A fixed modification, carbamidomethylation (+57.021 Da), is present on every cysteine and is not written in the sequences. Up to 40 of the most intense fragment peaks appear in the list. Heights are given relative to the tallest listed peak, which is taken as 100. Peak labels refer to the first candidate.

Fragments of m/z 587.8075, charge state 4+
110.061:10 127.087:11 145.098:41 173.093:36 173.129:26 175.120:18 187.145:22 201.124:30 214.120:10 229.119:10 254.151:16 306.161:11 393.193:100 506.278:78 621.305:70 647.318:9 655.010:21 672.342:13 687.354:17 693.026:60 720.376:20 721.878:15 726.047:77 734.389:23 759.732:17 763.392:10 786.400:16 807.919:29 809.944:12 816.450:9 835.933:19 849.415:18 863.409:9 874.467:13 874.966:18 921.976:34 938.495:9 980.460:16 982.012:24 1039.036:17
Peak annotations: y1 = 175.120, y2 = 306.161, y3 = 393.193, y4 = 506.278, y5 = 621.305, y6 = 734.389, y7 = 849.415, y8 = 980.460, y13^2+ = 809.944, y14^2+ = 874.467, y15^2+ = 938.495, y16^2+ = 982.012, y16^3+ = 655.010, y17^2+ = 1039.036, y17^3+ = 693.026, y18^3+ = 726.047, y19^3+ = 759.732, b2 = 173.093, b14^2+ = 807.919, b16^2+ = 921.976, b3-H2O = 254.151, a2 = 145.098, int TV-CO = 173.129, int TV = 201.124, int VN = 214.120, int DL = 229.119, y14^2+ M+1 = 874.966
Best match: ATVNSQEQKRLLMDLDISMR
Estimated probability: 99%
Runners-up: -
Error: +0.9 ppm; Intensity explained: 82%; Bond coverage: 15 of 19; Order taken from the database: Q8-L12

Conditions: Taxon: Homo sapiens. Digestion protease: trypsin. Method used for fragmentation: HCD.